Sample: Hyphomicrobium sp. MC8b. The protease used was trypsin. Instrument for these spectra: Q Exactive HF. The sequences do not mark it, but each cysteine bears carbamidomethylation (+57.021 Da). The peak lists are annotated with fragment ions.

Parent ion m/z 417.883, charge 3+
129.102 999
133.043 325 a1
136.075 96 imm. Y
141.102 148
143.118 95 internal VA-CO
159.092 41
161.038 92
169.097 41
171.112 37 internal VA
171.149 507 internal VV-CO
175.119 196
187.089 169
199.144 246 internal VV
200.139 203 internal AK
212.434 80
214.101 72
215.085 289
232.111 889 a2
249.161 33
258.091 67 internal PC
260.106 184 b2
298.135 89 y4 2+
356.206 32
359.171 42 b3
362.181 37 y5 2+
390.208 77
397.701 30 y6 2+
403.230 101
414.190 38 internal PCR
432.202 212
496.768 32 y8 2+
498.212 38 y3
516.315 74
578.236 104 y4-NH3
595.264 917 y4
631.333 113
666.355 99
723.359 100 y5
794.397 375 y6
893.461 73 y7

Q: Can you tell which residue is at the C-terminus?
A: Y, that is, tyrosine.

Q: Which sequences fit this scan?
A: CVVVAKPCRY
How sure: 0.99

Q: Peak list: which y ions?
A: y3, y4, y5, y6, y7 and y8.